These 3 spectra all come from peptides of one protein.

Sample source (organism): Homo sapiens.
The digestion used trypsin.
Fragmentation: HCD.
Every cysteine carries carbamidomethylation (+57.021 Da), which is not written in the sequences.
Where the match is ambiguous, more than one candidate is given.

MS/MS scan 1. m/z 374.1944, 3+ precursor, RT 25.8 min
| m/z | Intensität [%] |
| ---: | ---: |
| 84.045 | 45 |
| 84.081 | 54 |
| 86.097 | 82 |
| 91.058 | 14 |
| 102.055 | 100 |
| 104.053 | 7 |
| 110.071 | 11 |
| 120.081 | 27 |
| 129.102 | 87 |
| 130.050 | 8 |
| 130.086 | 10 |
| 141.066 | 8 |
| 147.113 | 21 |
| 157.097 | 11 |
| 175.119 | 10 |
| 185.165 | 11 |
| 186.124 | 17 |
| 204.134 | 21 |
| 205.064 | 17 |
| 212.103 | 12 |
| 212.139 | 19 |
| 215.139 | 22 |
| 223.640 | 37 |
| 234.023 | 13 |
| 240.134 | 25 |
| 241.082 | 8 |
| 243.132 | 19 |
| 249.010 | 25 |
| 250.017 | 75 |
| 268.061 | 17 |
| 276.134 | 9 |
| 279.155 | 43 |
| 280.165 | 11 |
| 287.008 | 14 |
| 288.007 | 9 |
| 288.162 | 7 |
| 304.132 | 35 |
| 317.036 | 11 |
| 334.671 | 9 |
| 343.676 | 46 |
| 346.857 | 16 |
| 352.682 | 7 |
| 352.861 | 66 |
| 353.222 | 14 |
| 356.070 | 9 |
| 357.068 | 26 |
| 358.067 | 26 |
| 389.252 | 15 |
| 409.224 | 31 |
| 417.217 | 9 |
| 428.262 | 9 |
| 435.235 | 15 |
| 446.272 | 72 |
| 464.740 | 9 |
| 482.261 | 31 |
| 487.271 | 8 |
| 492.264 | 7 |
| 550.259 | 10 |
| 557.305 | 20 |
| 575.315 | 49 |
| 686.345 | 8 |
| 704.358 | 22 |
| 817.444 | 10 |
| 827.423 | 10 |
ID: M[Oxidation]GVLEEGGKGK
Chance of being right: 99%
Matched peaks:
* 147.113 = y1
* 204.134 = y2
* 389.252 = y4
* 446.272 = y5
* 223.640 = y5^2
* 575.315 = y6
* 288.162 = y6^2
* 704.358 = y7
* 352.682 = y7^2
* 817.444 = y8
* 409.224 = y8^2
* 487.271 = y10^2
* 205.064 = b2
* 304.132 = b3
* 417.217 = b4
* 129.102 = y1-18
* 130.086 = y1-17
* 186.124 = y2-18
* 557.305 = y6-18
* 279.155 = y6-18^2
* 686.345 = y7-18
* 343.676 = y7-18^2
* 141.066 = b2-64
* 240.134 = b3-64
* 482.261 = b5-64
* 352.861 = prec-64^3
* 84.045 = imm. E-18
* 84.081 = imm. K-17
* 86.097 = imm. L/I
* 102.055 = imm. E
* 104.053 = imm. M

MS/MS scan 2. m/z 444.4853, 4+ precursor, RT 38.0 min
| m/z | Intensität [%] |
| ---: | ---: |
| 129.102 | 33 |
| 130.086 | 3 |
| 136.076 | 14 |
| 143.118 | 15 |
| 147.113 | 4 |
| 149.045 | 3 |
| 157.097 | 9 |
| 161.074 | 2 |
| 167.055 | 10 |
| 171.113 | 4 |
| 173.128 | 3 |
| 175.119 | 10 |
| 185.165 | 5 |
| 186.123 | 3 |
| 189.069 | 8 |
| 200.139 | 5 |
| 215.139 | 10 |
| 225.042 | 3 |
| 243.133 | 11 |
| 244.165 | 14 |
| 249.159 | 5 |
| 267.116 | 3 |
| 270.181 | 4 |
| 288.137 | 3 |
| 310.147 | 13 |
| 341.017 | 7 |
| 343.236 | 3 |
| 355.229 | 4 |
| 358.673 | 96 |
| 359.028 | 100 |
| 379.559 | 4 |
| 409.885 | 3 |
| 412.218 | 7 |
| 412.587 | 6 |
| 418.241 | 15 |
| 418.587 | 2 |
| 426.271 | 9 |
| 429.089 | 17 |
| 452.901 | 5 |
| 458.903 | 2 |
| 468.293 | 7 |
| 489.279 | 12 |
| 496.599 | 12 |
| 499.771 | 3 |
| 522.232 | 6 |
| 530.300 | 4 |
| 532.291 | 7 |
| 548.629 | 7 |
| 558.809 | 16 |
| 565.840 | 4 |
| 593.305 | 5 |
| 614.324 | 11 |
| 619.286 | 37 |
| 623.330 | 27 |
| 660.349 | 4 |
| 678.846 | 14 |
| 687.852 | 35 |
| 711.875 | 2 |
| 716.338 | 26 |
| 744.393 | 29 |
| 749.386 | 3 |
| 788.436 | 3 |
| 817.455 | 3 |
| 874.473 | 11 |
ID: MGVLEEGGKGKEAAGSVR
Chance of being right: 99%
Matched peaks:
* 175.119 = y1
* 418.241 = y4
* 489.279 = y5
* 817.455 = y8
* 874.473 = y9
* 530.300 = y11^2
* 558.809 = y12^2
* 623.330 = y13^2
* 687.852 = y14^2
* 458.903 = y14^3
* 744.393 = y15^2
* 496.599 = y15^3
* 548.629 = y17^3
* 189.069 = b2
* 288.137 = b3
* 614.324 = y13-18^2
* 678.846 = y14-18^2
* 161.074 = a2
* 270.181 = internal GVL

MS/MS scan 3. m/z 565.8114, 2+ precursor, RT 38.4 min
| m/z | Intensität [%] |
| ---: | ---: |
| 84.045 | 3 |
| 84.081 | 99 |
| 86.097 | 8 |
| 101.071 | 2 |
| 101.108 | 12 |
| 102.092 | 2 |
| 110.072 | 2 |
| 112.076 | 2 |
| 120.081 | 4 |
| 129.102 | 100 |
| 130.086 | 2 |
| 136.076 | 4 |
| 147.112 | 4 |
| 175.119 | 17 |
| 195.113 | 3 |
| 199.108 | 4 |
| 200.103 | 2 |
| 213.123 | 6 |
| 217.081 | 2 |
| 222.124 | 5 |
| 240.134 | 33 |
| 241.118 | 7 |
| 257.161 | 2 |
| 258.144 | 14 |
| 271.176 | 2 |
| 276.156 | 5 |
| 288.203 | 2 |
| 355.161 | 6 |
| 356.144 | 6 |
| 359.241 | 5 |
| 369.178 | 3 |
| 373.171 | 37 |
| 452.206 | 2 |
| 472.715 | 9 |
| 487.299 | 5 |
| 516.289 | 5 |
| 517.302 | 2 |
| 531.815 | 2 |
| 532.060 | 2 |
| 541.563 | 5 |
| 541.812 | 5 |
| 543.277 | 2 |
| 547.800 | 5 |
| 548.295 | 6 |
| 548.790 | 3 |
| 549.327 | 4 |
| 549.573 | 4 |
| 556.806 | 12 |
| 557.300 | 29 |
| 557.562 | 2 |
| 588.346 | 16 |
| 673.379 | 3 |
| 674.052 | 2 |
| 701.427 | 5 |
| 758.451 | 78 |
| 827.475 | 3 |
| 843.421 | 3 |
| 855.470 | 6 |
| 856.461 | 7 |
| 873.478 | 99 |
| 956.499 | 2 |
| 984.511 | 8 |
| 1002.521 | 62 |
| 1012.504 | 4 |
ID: KEN[Deamidated]GITQALR
Chance of being right: 99%
Matched peaks:
* 175.119 = y1
* 288.203 = y2
* 359.241 = y3
* 487.299 = y4
* 588.346 = y5
* 701.427 = y6
* 758.451 = y7
* 873.478 = y8
* 1002.521 = y9
* 258.144 = b2
* 373.171 = b3
* 543.277 = b5
* 843.421 = b8
* 956.499 = b9
* 271.176 = y2-17
* 855.470 = y8-18
* 984.511 = y9-18
* 240.134 = b2-18
* 241.118 = b2-17
* 355.161 = b3-18
* 356.144 = b3-17
* 101.108 = a1
* 556.806 = prec-18^2
* 557.300 = prec-17^2
* 200.103 = internal QA
* 84.045 = imm. E-18
* 84.081 = imm. K-17
* 86.097 = imm. L/I
* 101.071 = imm. Q

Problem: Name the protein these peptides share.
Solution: G patch domain-containing protein 4 (GPATCH4, Q5T3I0).

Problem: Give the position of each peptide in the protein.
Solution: KENGITQALR (33-42), MGVLEEGGKGK (303-313), MGVLEEGGKGKEAAGSVR (303-320).

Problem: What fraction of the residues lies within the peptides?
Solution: Coverage: 28 of 446 residues, 6%.